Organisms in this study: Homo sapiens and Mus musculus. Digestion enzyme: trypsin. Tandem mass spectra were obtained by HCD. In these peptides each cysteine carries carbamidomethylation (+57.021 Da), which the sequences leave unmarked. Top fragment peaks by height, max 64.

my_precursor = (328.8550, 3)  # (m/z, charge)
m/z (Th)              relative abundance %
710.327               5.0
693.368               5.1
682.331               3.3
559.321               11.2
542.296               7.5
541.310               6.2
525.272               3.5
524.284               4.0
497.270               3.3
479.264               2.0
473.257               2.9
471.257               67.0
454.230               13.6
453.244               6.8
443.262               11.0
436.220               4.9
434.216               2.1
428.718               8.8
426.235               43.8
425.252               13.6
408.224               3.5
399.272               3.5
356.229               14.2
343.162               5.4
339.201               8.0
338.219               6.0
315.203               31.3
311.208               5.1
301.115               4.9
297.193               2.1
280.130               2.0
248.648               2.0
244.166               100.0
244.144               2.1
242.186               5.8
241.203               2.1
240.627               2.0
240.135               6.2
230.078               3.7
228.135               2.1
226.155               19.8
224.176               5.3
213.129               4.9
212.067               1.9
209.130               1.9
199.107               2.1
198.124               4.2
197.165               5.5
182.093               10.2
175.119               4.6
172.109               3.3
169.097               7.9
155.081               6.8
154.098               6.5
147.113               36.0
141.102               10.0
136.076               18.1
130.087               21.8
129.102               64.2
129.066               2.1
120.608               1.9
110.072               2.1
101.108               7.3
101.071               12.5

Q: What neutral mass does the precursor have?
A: 983.543 Da, the result of (m/z minus 1.00728) times 3.

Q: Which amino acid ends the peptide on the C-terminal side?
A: Lysine (K).

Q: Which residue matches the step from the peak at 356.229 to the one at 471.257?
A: The separation is 115.028, consistent with aspartate (D) at residue mass 115.027.

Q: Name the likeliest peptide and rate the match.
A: KLNDAQAPK - 99%

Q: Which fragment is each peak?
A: 101.07 (immonium Q), 101.11 (a1), 129.10 (y1-H2O), 130.09 (y1-NH3), 141.10 (internal-AP-CO), 147.11 (y1), 169.10 (internal-AP), 224.18 (b2-H2O), 226.16 (y2-H2O), 228.14 (internal-LN), 230.08 (internal-ND), 242.19 (b2), 244.17 (y2), 297.19 (y3-H2O), 301.12 (internal-NDA), 315.20 (y3), 338.22 (b3-H2O), 339.20 (b3-NH3), 343.16 (internal-LND), 356.23 (b3), 425.25 (y4-H2O), 426.24 (y4-NH3), 443.26 (y4), 453.24 (b4-H2O), 454.23 (b4-NH3), 471.26 (b4), 497.27 (y5-NH3), 524.28 (b5-H2O), 525.27 (b5-NH3), 542.30 (b5)

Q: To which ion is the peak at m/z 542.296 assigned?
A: The peak at m/z 542.296 is the ion b5, which here means the first 5 residues (KLNDA), charge 1+.

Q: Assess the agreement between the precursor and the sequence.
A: Calculated m/z: 328.8539; error: +3.2 ppm.

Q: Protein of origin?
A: Immunoglobulin G-binding protein A (spa, P38507, Staphylococcus aureus), residues 261 to 269.